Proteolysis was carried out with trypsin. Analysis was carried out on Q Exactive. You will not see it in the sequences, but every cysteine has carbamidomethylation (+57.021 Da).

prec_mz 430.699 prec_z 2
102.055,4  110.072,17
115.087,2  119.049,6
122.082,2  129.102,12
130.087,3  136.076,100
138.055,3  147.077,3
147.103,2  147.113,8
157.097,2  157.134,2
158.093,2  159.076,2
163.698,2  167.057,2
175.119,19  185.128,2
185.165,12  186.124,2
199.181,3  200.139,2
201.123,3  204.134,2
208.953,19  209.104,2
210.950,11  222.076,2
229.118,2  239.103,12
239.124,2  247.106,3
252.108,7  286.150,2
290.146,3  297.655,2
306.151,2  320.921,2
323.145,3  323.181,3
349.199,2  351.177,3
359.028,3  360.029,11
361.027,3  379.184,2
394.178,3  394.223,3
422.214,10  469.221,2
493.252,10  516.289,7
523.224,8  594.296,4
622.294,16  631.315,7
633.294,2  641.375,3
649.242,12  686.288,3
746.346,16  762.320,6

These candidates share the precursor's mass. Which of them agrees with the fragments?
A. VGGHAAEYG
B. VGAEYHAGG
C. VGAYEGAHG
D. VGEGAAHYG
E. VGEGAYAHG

Answer: A (VGGHAAEYG). Matches among the b and y ions: 6 for A, 1 for B, 1 for C, 3 for D and 1 for E.

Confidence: probable, 95%
Interpreted peaks:
y2: 239.103
b2: 157.097
b4: 351.177
b5: 422.214
b6: 493.252
b7: 622.294
y7-H2O: 686.288
a2: 129.102
a3: 186.124
a4: 323.181
a5: 394.223
a7: 594.296
int(HA): 209.104
int(GGH): 252.108
int(GGHA): 323.145
imm. E: 102.055
imm. H: 110.072
imm. Y: 136.076